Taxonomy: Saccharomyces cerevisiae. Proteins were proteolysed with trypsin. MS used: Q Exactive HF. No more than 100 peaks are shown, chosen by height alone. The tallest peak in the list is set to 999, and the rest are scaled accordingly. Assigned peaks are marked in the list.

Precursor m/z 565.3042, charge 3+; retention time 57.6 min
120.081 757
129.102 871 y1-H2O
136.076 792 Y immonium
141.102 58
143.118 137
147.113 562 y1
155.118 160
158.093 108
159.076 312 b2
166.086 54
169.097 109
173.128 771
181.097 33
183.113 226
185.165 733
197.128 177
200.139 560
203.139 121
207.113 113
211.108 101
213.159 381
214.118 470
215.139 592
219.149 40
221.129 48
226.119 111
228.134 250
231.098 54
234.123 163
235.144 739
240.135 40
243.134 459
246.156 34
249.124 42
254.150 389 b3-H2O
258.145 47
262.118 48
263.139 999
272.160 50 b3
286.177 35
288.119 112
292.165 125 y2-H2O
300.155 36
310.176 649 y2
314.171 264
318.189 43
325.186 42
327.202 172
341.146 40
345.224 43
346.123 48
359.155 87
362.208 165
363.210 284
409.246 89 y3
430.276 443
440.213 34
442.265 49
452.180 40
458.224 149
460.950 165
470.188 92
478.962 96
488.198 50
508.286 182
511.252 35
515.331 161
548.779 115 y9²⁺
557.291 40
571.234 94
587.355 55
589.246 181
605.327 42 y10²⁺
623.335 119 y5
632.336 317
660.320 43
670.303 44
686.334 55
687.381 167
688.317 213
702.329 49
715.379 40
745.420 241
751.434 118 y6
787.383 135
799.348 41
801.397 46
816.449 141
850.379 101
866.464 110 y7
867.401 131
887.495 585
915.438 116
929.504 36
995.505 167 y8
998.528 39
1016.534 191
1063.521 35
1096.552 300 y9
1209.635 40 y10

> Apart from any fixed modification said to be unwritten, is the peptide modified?
Nope.

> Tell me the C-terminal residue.
Lysine, i.e. K.

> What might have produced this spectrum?
ASLVNLTEDKDVVYK 0.99

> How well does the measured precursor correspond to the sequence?
The calculated m/z comes out at 565.3051, for an error of -1.6 ppm.